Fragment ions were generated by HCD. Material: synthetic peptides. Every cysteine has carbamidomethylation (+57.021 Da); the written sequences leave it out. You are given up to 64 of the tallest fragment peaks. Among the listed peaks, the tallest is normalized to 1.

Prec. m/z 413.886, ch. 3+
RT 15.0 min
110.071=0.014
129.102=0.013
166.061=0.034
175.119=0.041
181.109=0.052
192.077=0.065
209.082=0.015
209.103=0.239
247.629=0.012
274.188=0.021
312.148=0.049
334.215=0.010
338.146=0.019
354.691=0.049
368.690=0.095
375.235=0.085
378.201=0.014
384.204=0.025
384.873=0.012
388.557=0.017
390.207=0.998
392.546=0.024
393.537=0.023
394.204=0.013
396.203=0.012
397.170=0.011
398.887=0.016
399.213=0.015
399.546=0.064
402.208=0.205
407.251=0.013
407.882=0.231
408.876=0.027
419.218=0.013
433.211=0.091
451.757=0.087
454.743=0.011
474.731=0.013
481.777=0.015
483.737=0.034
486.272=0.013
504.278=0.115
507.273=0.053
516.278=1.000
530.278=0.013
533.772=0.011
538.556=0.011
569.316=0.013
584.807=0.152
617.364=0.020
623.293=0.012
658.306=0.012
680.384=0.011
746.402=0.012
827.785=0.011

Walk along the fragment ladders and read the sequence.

Neutral mass 1238.636 Da (precursor m/z 413.886, 3+).

From a start of water plus a proton (19.018), the y ions read from the C-terminal end:
y1 175.119: +156.101 = R
y2 274.188: +99.069 = V
y3 375.235: +101.047 = T
y4 504.278: +129.043 = E
y5 617.364: +113.086 = L/I
y6 746.402: +129.038 = E
Spacing between the final y ion and MH+: 493.24 = residues left unassigned

b series, read from the N-terminus, beginning at a proton (1.007):
b2 209.103: +208.096 = a gap, perhaps A + H
b3 338.146: +129.043 = E
b5 623.293: +285.147 = a gap, perhaps E + R, or V + W

b 338.146 plus y 746.402 differs from the neutral mass plus two protons by 156.10 = R

Putting the steps together: [gap 208.096]ERELETVR. This is not a full sequence. Any L could be I.

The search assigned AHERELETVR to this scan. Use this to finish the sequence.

AH accounts for the 208.096 gap (calc. 208.096).
Total: 1238.637 Da calculated, 1238.636 Da from the precursor.

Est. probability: 0.99
Labelled peaks: {"y1": 175.119, "y2": 274.188, "y3": 375.235, "y4": 504.278, "y5": 617.364, "y6": 746.402, "y7^2": 451.757, "y8^2": 516.278, "y9^2": 584.807, "y9^3": 390.207, "b2": 209.103, "b3": 338.146, "b4^2": 247.629, "b5": 623.293, "b5^2": 312.148, "b6^2": 368.690, "b7^2": 433.211, "b8^2": 483.737, "y4-H2O": 486.272, "y8-H2O^2": 507.273, "b8-H2O^2": 474.731, "a2": 181.109, "p-H2O^3": 407.882, "immonium H": 110.071}